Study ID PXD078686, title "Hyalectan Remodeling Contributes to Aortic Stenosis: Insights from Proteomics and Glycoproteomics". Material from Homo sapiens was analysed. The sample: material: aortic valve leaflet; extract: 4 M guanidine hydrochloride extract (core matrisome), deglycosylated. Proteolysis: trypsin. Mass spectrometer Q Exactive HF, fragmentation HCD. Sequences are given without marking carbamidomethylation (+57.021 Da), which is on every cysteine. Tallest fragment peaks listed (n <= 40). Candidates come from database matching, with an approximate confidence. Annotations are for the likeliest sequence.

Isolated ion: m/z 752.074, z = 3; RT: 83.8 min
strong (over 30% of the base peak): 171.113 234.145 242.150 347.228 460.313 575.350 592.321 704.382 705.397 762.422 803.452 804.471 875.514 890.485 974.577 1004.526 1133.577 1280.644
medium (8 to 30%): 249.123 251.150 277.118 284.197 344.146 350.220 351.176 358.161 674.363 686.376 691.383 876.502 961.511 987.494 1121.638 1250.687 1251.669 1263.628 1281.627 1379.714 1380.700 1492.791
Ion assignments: y2+ +SK at 234.15 | y3+ +L at 347.23 | y4+ +I at 460.31 | y6+ +ED at 704.38 | y7+ +V at 803.45 | y8+ +S at 890.49 | y9+ +N at 1004.53 | y10+ +E at 1133.58 | y11+ +F at 1280.64 | y12+ +V at 1379.71 | y13+ +L at 1492.79 | b2+ +GL at 171.11 | b3+ +L at 284.20 | b7+ at 762.42 | b8+ +L at 875.51 | b9+ +V at 974.58 | b10+ +F at 1121.64 | b11+ +E at 1250.69 | y6-H2O+ at 686.38 | y9-NH3+ at 987.49 | y11-NH3+ at 1263.63 | b12-NH3++ at 674.36 | int LQ at 242.15 | int FE-CO at 249.12 | int HL at 251.15 | int FE at 277.12 | int VED at 344.15 | int VHL at 350.22 | int NVH at 351.18 | int EDI at 358.16
Putative peptide: GLLQNVHLVFENSVEDILSK, 99%
Mods: none
Theoretical neutral mass: 2253.2005 Da
Explained intensity: 77%
Bonds covered: 13 of 19
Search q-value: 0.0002
Observed mass: 2253.200 Da
Order taken from the database: G1-L2, Q4-H7, E15-D16, S19-K20